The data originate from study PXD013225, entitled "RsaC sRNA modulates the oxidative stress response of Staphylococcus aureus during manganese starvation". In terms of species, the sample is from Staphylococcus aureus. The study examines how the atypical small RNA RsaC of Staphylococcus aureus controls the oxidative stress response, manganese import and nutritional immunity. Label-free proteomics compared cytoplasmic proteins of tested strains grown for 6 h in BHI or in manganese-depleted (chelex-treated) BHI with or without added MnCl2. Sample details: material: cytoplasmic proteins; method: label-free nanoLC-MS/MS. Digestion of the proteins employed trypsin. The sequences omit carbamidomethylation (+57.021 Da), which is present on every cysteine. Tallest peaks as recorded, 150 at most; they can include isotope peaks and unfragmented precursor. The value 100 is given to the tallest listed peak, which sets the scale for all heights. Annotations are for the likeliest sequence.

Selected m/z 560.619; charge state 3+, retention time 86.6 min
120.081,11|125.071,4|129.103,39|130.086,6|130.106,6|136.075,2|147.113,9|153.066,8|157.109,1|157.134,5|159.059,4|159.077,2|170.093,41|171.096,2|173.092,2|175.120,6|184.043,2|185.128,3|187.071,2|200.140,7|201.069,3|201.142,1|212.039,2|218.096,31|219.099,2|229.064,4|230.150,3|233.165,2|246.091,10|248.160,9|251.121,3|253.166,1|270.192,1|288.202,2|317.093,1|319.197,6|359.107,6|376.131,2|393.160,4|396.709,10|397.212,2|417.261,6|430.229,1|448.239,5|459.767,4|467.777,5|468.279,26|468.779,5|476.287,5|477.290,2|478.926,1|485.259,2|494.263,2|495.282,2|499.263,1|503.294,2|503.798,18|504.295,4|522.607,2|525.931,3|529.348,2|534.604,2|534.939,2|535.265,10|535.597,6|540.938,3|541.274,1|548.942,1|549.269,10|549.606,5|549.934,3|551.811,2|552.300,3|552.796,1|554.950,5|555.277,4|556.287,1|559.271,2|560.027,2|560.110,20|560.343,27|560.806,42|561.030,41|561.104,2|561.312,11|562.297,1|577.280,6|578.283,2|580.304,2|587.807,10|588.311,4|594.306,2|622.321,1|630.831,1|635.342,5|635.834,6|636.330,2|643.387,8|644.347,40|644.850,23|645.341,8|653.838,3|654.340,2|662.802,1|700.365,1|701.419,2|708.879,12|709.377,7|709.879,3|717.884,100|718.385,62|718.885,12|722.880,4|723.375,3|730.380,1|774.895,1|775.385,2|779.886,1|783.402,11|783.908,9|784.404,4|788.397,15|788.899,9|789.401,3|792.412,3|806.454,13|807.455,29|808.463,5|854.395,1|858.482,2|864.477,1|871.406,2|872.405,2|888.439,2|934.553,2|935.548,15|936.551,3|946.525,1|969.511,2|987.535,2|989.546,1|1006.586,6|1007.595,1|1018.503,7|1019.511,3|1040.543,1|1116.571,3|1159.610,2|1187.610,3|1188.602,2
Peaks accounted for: 120.081 is imm F, 129.103 is y1-H2O, 130.086 is y1-NH3, 130.106 is y1-H2O isotope, 147.113 is y1, 173.092 is int. AT, 218.096 is a2, 219.099 is a2 isotope, 229.064 is b2-NH3, 230.150 is y2-H2O, 246.091 is b2, 248.160 is y2, 270.192 is int. IR, 319.197 is y3, 376.131 is b3-NH3, 393.160 is b3, 396.709 is y7(2+), 397.212 is y7(2+) isotope, 417.261 is int. FIR, 430.229 is y4-H2O, 448.239 is y4, 478.926 is y12(3+), 522.607 is y13(3+), 554.950 is p-NH3(3+), 577.280 is y5, 578.283 is y5 isotope, 587.807 is y10(2+), 588.311 is y10(2+) isotope, 635.342 is y11-H2O(2+), 635.834 is y11-NH3(2+), 636.330 is y11-NH3(2+) isotope, 644.347 is y11(2+), 644.850 is y11(2+) isotope, 708.879 is y12-H2O(2+), 709.377 is y12-H2O(2+) isotope, 709.879 is y12-H2O(2+) 2nd isotope, 717.884 is y12(2+), 718.385 is y12(2+) isotope, 718.885 is y12(2+) 2nd isotope, 774.895 is y13-NH3(2+), 775.385 is y7-NH3, 783.402 is y13(2+), 783.908 is y13(2+) isotope, 784.404 is y13(2+) 2nd isotope, 792.412 is y7, 871.406 is b7-NH3, 872.405 is b7-NH3 isotope, 888.439 is b7, 1018.503 is y9, 1019.511 is y9 isotope
Possible identities:
1. NMFIRPESKEEATK (0.99)
Mods: none
Monoisotopic mass: 1678.8349 Da
Bonds covered: 11 of 13
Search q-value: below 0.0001